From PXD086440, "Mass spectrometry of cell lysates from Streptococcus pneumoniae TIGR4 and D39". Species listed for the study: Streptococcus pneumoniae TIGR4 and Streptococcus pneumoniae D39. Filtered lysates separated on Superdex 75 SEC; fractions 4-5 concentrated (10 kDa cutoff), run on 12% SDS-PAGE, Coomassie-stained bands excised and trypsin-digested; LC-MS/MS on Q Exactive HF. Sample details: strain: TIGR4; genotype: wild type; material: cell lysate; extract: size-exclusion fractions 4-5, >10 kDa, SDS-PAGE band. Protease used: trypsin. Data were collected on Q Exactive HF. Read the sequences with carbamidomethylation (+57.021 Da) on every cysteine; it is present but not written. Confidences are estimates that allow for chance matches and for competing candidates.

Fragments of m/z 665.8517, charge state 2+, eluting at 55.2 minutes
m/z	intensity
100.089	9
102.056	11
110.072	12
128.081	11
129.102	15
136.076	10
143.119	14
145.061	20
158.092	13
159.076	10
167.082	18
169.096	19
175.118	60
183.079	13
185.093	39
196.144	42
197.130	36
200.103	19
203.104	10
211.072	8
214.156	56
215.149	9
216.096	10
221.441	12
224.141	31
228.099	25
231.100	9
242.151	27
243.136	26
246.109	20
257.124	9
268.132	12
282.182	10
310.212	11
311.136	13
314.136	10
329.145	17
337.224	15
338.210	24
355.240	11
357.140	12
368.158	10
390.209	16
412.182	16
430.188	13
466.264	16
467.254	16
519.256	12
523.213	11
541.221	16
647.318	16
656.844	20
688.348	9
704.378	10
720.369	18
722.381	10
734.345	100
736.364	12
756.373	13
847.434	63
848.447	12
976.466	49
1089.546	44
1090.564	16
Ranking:
#1 QLLEISQETNR (confidence 0.99)
Formula: C55H95N17O21
Calculated mass: 1329.6888 Da
Precursor mass error: +0.0 ppm
Bond coverage: 8 of 10
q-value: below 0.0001
Protein match: tRNA modification GTPase MnmE (mnmE, Q97R24)
Residues: 322-332
Measured neutral mass: 1329.689 Da
Interpreted peaks:
  734.345 y6
  847.434 y7
  175.118 y1
  214.156 a2
  976.466 y8
  1089.546 y9
  224.141 b2-H2O
  242.151 b2
  243.136 internal LE
  338.210 b3-NH3
  656.844 precursor-H2O^2+
  467.254 b4-NH3
  647.318 y5
  390.209 y3
  466.264 b4-H2O
  337.224 b3-H2O
  158.092 y1-NH3
  519.256 y4
  355.240 b3
  102.056 imm E
  203.104 internal ET-CO
  231.100 internal ET